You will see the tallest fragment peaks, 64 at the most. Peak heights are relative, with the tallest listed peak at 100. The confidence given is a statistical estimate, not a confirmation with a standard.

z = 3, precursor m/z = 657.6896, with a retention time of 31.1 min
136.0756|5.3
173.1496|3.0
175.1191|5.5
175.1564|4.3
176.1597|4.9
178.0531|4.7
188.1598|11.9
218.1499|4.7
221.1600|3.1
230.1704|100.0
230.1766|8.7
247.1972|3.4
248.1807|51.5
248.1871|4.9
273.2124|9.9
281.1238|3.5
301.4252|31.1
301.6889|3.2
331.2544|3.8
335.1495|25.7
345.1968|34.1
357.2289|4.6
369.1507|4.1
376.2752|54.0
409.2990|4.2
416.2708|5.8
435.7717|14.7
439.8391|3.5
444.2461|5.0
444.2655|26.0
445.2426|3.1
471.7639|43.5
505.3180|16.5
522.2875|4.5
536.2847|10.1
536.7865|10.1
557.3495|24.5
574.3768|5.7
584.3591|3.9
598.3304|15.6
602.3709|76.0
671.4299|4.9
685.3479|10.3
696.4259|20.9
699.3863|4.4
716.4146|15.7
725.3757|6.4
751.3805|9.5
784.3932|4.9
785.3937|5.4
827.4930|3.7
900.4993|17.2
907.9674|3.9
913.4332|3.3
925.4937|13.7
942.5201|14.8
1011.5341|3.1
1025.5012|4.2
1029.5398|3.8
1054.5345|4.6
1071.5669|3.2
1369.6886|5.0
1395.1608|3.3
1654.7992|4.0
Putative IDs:
- [TMT6plex]-DVLRNDEPSNPEK[TMT6plex]: 99%
PTMs: a TMT 6/10/11-plex tag on the N-terminus and a TMT 6/10/11-plex tag on K13; Chemical formula: C78[13C]8H141N21[15N]2O29; Monoisotopic mass: 1970.0475 Da; Precursor error: -0.2 ppm; Explained intensity: 64%; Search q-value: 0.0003; Protein: Ryanodine receptor 3 (Ryr3, A2AGL3); Species: Mus musculus; Order not shown by the fragments: P8-S9
Assignments:
230.1704  intact tag
301.6889  y3(2+)
345.1968  b1
357.2289  b4(2+)
376.2752  y1
416.2708  a2
444.2655  b2
471.7639  b6(2+)
505.3180  y2
536.2847  b7(2+)
536.7865  b7(2+) 13C
557.3495  b3
584.3591  y3-H2O
602.3709  y3
685.3479  b10(2+)
696.4259  b4-NH3
699.3863  y4-NH3
716.4146  y4
827.4930  b5
900.4993  y6
925.4937  b6-NH3
942.5201  b6
1011.5341  y7-H2O
1029.5398  y7
1054.5345  b7-NH3
1071.5669  b7
1369.6886  b10

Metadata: The sample was sourced from Mus musculus. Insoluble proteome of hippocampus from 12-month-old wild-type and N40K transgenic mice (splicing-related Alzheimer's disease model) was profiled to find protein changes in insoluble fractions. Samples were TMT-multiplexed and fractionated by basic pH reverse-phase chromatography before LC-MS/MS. The sample: run type: fraction series; material: hippocampus; time: 12 months of age; extract: RIPA-insoluble fraction (8 M urea, 2% SDS); tmt mix: wild type and N40K transgenic; fraction: 29. Enzyme used for proteolysis: trypsin. The spectra come from Q Exactive HF, and fragmentation was by HCD.